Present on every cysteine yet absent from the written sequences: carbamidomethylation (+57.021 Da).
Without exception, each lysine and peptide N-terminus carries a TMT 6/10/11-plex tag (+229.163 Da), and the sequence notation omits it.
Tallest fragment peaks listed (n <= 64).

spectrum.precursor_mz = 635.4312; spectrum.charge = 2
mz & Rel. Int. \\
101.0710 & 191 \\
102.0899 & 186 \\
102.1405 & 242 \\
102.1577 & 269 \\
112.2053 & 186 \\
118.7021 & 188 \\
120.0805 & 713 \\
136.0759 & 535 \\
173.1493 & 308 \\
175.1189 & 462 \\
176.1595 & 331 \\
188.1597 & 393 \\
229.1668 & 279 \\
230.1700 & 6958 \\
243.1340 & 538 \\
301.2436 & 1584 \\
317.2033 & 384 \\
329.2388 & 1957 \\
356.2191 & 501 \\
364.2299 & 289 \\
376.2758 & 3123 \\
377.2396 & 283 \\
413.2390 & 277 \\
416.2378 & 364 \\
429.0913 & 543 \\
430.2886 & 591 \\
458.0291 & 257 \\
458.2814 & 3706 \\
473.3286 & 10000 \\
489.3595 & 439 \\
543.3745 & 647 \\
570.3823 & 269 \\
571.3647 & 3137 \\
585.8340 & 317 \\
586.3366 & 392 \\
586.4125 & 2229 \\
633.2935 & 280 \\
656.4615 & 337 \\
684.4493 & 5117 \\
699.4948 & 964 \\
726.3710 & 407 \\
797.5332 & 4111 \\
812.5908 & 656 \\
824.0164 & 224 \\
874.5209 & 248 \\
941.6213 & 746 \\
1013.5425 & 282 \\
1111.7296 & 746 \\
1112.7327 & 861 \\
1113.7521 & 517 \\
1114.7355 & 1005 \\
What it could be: {"VEILIPK": "90%", "VELLLPK": "10%"}
These differ only by I and L, which have the same mass.
PTMs: only the fixed ones | Elemental formula: C55[13C]8H110N10[15N]2O14 | Calculated monoisotopic mass: 1268.8474 Da | Precursor error: +0.4 ppm | Explained intensity: 77% | Cleavages seen: 6 of 6 | Measured neutral mass: 1268.848 Da | Residues the ladder does not order: none
Matched peaks (best match):
- whole tag, 230.1700
- int(EI), 243.1340
- a1+, 301.2436
- b1+, 329.2388
- int(EIL), 356.2191
- y1+, 376.2758
- a2+, 430.2886
- b2+, 458.2814
- y2+, 473.3286
- a3+, 543.3745
- b3+, 571.3647
- y3+, 586.4125
- b4+, 684.4493
- y4+, 699.4948
- b5+, 797.5332
- y6+, 941.6213

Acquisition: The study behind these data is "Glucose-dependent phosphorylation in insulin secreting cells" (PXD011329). Derived from Rattus norvegicus. Recorded for this sample: strain: INS-1E; material: cell lysate; medium: Krebs-Ringer bicarbonate HEPES buffer; multiplexed conditions: high glucose 16.7 mM and low glucose 2.5 mM at 5, 30 and 60 min. Cleaved with trypsin. These spectra were measured on LTQ Orbitrap Elite.